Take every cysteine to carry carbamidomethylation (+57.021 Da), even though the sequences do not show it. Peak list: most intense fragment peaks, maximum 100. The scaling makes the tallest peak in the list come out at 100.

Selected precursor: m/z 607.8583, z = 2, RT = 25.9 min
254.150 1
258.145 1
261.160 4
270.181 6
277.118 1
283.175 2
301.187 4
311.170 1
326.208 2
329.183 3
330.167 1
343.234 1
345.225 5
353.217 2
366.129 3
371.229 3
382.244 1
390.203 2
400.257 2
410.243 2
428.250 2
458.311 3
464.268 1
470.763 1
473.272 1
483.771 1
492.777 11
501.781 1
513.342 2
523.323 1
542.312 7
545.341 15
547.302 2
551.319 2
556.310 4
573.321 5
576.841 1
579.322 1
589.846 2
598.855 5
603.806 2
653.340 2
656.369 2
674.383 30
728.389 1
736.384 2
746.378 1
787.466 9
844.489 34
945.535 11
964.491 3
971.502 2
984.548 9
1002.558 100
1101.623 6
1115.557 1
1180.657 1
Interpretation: LVGTGIESIVAR
Est. probability: 0.99
Calculated mass: 1213.7030 Da
Error: -0.8 ppm
Share of listed intensity explained: 84%
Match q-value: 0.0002
Protein: DNA-directed RNA polymerase subunit beta (rpoB, Q1D7U3)
Residues: 721-732
Organism: Myxococcus xanthus
Specificity: one end was not made by the enzyme
Annotated peaks:
y3 345.225
y4 458.311
y5 545.341
y6 674.383
y7 787.466
y8 844.489
y9 945.535
y9²⁺ 473.272
y10 1002.558
y10²⁺ 501.781
y11 1101.623
y11²⁺ 551.319
b3 270.181
b4 371.229
b5 428.250
y6-H2O 656.369
y6-NH3²⁺ 329.183
y9-H2O²⁺ 464.268
y10-H2O 984.548
y10-H2O²⁺ 492.777
y11-H2O²⁺ 542.312
b4-H2O 353.217
b5-H2O 410.243
b6-H2O 523.323
a4 343.234
a5 400.257
precursor-H2O²⁺ 598.855
int(VGT) 258.145
int(IES) 330.167

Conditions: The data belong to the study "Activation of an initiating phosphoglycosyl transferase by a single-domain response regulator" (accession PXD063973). Source organism: Myxococcus xanthus DK 1622. Sample conditions: strain: DK1622 background; material: cells. The digestion used trypsin. Instrument and fragmentation method: Orbitrap Exploris 480, HCD.